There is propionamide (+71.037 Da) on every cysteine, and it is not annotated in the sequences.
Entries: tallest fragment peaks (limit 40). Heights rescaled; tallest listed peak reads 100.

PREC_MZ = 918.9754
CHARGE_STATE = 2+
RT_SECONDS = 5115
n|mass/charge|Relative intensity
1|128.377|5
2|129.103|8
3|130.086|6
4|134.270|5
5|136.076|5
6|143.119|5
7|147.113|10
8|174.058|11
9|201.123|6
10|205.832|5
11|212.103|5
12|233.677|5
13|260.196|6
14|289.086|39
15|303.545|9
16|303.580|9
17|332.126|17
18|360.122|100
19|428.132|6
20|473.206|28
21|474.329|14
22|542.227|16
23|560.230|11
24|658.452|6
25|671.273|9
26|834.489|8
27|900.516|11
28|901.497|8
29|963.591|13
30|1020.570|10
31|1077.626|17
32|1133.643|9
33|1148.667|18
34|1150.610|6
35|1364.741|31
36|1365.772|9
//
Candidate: (ac)-MDALSEANGTFALTLLK, secure
Modifications: acetylation on the N-terminus; Monoisotopic mass: 1835.9339 Da; Precursor mass error: +1.3 ppm; Intensity explained: 73%; Bond coverage: 11 of 16; Order not shown by the fragments: S5-E6, G9-F11, A12-L13, T14-L15
Ions assigned:
129.103	y1-H2O
130.086	y1-NH3
147.113	y1
174.058	b1
201.123	internal-LS
260.196	y2
289.086	b2
332.126	a3
360.122	b3
473.206	b4
474.329	y4
542.227	b5-H2O
658.452	y6
671.273	b6-H2O
963.591	y9
1077.626	y10
1148.667	y11
1364.741	y13

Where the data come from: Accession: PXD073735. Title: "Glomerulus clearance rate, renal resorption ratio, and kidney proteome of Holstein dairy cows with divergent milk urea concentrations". The sample material stems from Bos taurus. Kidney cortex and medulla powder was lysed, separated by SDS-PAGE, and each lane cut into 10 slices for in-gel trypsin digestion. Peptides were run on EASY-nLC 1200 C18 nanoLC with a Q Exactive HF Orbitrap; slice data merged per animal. Sample conditions: strain: German Holstein; material: kidney cortex and medulla; medium: total mixed ration, 15% crude protein. Enzymatic digestion was performed using trypsin. Tandem mass spectra were obtained on Q Exactive HF.